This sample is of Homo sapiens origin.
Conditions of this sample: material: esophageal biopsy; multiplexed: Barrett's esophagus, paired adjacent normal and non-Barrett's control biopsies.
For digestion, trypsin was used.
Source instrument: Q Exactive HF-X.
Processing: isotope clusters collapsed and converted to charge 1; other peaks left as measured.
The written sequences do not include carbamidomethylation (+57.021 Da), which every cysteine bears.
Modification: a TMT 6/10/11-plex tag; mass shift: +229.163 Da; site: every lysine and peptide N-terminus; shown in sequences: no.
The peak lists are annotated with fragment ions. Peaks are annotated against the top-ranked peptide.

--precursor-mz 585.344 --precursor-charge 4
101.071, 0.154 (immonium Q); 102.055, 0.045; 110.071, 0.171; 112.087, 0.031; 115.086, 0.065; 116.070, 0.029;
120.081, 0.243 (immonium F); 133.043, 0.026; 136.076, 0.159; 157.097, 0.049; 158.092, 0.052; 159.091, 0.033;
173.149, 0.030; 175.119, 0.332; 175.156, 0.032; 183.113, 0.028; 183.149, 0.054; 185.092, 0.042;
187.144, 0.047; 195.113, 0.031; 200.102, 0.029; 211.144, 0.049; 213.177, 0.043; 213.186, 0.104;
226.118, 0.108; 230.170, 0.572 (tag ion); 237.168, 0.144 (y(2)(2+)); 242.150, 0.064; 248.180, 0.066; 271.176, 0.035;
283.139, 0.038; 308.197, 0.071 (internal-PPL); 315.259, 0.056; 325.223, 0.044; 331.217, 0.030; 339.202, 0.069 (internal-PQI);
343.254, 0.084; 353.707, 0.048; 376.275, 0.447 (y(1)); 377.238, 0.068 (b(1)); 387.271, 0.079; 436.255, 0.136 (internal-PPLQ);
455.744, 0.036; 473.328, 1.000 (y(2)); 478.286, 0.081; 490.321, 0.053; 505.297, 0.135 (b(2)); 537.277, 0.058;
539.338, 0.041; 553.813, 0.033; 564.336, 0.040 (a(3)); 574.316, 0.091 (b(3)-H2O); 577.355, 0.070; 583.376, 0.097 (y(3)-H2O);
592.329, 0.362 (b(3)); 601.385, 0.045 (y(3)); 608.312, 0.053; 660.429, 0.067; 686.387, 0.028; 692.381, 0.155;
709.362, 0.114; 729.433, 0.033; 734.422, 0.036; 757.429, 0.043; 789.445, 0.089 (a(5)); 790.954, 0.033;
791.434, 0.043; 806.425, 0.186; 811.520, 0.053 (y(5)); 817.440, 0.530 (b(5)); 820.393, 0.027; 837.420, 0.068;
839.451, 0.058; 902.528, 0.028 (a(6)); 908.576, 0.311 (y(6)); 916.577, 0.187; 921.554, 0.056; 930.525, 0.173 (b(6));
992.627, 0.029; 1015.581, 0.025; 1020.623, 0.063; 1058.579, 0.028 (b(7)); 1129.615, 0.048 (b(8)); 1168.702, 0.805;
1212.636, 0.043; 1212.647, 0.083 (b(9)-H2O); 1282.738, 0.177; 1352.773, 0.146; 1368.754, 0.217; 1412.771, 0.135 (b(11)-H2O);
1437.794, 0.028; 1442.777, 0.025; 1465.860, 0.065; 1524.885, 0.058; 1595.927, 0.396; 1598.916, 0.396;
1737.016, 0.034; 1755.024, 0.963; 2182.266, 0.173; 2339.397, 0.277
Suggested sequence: FQSPQIQATISPPLQPK
Est. probability: 99%
Modifications: only the fixed ones; Formula: C102[13C]8H178N24[15N]2O29; Calculated monoisotopic mass: 2337.3462 Da; Matched intensity: 40%; Bond coverage: 12 of 16; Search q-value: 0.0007; Protein match: ATP-dependent RNA helicase DHX29 (DHX29, Q7Z478); Protein positions: 190-206; Protein's organism: Homo sapiens; Precursor neutral mass: 2337.347 Da; Stretches of unproven order: P4-Q5, T9-S11, P13-L14